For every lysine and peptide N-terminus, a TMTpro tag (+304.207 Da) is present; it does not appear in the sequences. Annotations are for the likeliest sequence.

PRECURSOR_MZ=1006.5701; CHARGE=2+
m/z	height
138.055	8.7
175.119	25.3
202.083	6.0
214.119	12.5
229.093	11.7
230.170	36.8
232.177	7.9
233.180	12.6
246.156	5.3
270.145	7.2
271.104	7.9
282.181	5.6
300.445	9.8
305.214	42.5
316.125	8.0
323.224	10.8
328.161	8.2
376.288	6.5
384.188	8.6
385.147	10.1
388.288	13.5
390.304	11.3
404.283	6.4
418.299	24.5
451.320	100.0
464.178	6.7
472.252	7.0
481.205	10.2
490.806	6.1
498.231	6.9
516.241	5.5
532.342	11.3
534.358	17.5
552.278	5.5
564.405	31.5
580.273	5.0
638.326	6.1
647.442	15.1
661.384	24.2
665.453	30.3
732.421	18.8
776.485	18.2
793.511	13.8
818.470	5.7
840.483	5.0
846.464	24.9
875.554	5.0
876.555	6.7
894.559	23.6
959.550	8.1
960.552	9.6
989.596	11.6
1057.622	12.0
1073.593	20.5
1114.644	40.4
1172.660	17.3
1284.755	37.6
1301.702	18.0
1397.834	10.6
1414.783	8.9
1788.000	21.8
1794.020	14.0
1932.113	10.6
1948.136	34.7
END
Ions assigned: 451.320 -> y1 | 840.483 -> y4 | 418.299 -> b1 | 532.342 -> b2 | 661.384 -> b3 | 732.421 -> b4 | 846.464 -> b5 | 959.550 -> b6 | 1073.593 -> b7 | 1172.660 -> b8 | 1301.702 -> b9 | 1414.783 -> b10 | 534.358 -> y2-CH4SO | 647.442 -> y3-CH4SO | 776.485 -> y4-CH4SO | 875.554 -> y5-CH4SO | 989.596 -> y6-CH4SO | 390.304 -> a1 | 818.470 -> a5 | 305.214 -> whole tag | 960.552 -> b6 M+1
Sequence: LNEANLNVELM[Oxidation]K [0.99]
Mods: oxidation on M11
Monoisotopic mass: 2011.1269 Da
Mass error: -0.6 ppm
Intensity explained: 42%
Backbone bonds with an ion: 11 of 11
Protein: N-terminal kinase-like protein (SCYL1, Q96KG9)
Taxon: Homo sapiens
Precursor neutral mass: 2011.126 Da
Residues the ladder does not order: none

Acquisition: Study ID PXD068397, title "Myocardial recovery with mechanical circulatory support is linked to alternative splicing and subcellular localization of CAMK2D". The specimen is from Homo sapiens. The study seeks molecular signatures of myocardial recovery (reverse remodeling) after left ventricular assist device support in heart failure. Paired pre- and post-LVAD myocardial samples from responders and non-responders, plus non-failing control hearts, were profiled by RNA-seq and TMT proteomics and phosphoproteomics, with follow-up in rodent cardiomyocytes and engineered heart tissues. The peptides result from digestion with trypsin. Instrument | Q Exactive HF-X. Processing: isotope clusters collapsed and converted to charge 1; other peaks left as measured.